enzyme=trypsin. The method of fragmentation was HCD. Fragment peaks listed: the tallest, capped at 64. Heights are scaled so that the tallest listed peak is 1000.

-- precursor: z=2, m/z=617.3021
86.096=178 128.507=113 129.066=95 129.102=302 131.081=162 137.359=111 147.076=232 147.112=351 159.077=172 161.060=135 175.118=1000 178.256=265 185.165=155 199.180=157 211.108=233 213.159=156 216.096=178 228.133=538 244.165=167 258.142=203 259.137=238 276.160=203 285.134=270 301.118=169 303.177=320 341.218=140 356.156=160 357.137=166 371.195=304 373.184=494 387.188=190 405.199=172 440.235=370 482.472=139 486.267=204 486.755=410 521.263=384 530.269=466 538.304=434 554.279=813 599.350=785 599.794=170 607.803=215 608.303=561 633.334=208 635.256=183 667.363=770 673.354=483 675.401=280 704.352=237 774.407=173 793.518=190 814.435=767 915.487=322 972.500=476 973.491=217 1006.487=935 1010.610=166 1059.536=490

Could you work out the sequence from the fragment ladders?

Since the precursor at m/z 617.3021 has charge 2+, its neutral mass is 1232.590 Da.

The y series goes from the C-terminus, and its starting value is water plus a proton (19.018):
y1 175.118: +156.100 = R
y2 303.177: +128.059 = Q
y3 440.235: +137.058 = H
y4 554.279: +114.044 = N
y5 667.363: +113.084 = L/I
y6 814.435: +147.072 = F
y7 915.487: +101.052 = T
y8 972.500: +57.013 = G
y9 1059.536: +87.036 = S
From the last y ion to the intact peptide (MH+): 174.06 = possibly A + C, or S + S

Combined: [gap 174.06]SGTFLNHQR. These steps give only the mass of each gap. L stands for leucine or isoleucine, which have the same mass.

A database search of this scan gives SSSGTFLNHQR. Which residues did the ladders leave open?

174.06 Da is SS, whose residues add up to 174.064.
Its calculated mass is 1232.590 Da, and the precursor gives 1232.590.

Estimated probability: 99%
Fragment annotation: imm. L/I = 86.096, internal GT-CO = 131.081, a2 = 147.076, internal GT = 159.077, y1 = 175.118, internal LN = 228.133, b4-H2O = 301.118, y2 = 303.177, y3 = 440.235, y8^2+ = 486.755, y9-H2O^2+ = 521.263, y9^2+ = 530.269, y4 = 554.279, precursor-H2O^2+ = 608.303, y5 = 667.363, y6 = 814.435, y7 = 915.487, y8 = 972.500, y9 = 1059.536